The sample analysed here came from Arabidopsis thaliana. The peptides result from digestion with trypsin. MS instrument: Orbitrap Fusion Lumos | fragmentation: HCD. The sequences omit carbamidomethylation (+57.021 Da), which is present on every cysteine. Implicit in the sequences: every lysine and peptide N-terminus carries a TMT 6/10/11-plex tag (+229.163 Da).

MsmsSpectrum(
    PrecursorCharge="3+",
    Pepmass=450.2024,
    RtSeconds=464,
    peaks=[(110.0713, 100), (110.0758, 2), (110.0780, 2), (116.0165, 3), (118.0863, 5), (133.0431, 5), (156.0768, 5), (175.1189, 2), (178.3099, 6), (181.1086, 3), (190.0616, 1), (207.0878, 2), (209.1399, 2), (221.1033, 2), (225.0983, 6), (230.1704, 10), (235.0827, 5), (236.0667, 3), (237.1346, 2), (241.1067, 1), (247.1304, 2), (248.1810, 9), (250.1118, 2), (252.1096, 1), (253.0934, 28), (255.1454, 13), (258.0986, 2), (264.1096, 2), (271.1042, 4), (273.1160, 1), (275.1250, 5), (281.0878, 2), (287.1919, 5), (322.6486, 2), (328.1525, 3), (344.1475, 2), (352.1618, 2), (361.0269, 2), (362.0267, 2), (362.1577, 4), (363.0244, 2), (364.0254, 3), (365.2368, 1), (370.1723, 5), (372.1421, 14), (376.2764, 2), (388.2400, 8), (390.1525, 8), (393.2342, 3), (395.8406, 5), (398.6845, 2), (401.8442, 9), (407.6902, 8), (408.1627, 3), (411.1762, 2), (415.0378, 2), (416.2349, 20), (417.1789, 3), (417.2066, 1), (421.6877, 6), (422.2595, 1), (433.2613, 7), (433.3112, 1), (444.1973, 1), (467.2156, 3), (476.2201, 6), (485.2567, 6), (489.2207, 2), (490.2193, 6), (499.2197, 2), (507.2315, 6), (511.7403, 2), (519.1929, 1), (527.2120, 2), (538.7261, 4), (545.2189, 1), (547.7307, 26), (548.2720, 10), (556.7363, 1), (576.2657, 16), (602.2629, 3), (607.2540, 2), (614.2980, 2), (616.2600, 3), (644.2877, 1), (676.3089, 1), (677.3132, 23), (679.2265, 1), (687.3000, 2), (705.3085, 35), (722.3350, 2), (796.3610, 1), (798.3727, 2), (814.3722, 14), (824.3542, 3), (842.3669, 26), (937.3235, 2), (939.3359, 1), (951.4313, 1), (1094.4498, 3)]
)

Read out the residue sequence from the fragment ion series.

The 3+ precursor at m/z 450.2024 corresponds to a neutral mass of 1347.585 Da.

y series read C-terminus first; origin at water plus a proton (19.018):
y1 118.0863: +99.0685 = V
y2 255.1454: +137.0591 = H
y3 370.1723: +115.0269 = D
y4 507.2315: +137.0592 = H
y5 644.2877: +137.0562 = H
Step from the last y ion to MH+: 704.30 = a gap (residues unknown)

b ions: N-terminus first, starting mass one proton (1.007):
b1 287.1919: +286.1846 = G with the terminal +229.16
b2 416.2349: +129.0430 = E
b3 576.2657: +160.0308 = C(+57.02)
b4 705.3085: +129.0428 = E
b5 842.3669: +137.0584 = H
b7 1094.4498: +252.0829 = possibly D + H
MH+ - H2O - last b ion: 236.13 = possibly H + V

Match: GECEHHDHV, calculated mass 1347.583 Da.

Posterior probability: 99%
Annotated peaks: imm H at 110.0713 | b4 at 705.3085 | internal-HD at 253.0934 | b5 at 842.3669 | b7^2 at 547.7307 | a4 at 677.3132 | b2 at 416.2349 | b3 at 576.2657 | a5 at 814.3722 | y2 at 255.1454 | whole tag at 230.1704 | a3 at 548.2720 | a2 at 388.2400 | internal-HHD at 390.1525 | internal-HD-CO at 225.0983 | b5^2 at 421.6877 | b6^2 at 490.2193 | y4 at 507.2315 | y1 at 118.0863 | internal-HH at 275.1250 | b1 at 287.1919 | imm C(cam) at 133.0431 | y3 at 370.1723 | b7-H2O^2 at 538.7261 | b8^2 at 616.2600 | b5-H2O at 824.3542 | b7 at 1094.4498 | y2-H2O at 237.1346 | y4-H2O at 489.2207 | y3-H2O at 352.1618 | internal-HHDH at 527.2120 | b8-H2O^2 at 607.2540 | b4-H2O at 687.3000 | y5^2 at 322.6486 | internal-HH-CO at 247.1304 | p-H2O^3 at 444.1973 | y5 at 644.2877 | internal-EHHD at 519.1929